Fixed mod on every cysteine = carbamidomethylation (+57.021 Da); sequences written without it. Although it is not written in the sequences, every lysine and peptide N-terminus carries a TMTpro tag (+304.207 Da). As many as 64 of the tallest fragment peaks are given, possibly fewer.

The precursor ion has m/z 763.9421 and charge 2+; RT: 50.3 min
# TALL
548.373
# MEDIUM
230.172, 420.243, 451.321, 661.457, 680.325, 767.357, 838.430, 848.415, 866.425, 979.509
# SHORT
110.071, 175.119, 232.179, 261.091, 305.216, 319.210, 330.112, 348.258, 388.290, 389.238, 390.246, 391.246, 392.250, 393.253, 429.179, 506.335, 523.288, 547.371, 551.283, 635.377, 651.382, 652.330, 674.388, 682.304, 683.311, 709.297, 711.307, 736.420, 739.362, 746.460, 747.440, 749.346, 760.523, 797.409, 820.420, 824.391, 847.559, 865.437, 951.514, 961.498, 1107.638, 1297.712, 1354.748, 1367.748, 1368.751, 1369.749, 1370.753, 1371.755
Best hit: DMESVIPK
Chance of being right: 99%
Could also be: none in contention
Calculated mass: 1525.8671 Da
Error: +1.7 ppm
Matched intensity: 79%
Bond coverage: 7 of 7
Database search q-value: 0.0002
Source protein: Oxysterol-binding protein-related protein 1 (OSBPL1A, Q9BXW6)
Species: Homo sapiens
Order not shown by the fragments: none
What each peak is: 451.321 -> y1+ | 548.373 -> y2+ | 661.457 -> y3+ | 760.523 -> y4+ | 847.559 -> y5+ | 1107.638 -> y7+ | 420.243 -> b1+ | 551.283 -> b2+ | 680.325 -> b3+ | 767.357 -> b4+ | 866.425 -> b5+ | 979.509 -> b6+ | 749.346 -> b4-H2O+ | 848.415 -> b5-H2O+ | 961.498 -> b6-H2O+ | 392.250 -> a1+ | 523.288 -> a2+ | 652.330 -> a3+ | 739.362 -> a4+ | 838.430 -> a5+ | 951.514 -> a6+ | 261.091 -> int. ME | 305.216 -> cleaved tag

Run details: The sample analysed here came from Homo sapiens. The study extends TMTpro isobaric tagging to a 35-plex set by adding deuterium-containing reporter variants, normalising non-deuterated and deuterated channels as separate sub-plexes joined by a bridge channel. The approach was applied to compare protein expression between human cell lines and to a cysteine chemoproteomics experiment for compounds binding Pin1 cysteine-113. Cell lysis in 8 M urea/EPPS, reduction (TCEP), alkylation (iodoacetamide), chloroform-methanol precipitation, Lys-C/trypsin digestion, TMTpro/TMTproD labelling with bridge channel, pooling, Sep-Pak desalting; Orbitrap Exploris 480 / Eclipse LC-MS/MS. Sample details: material: cells. Proteins were subjected to digestion with trypsin. The spectra were recorded with HCD fragmentation.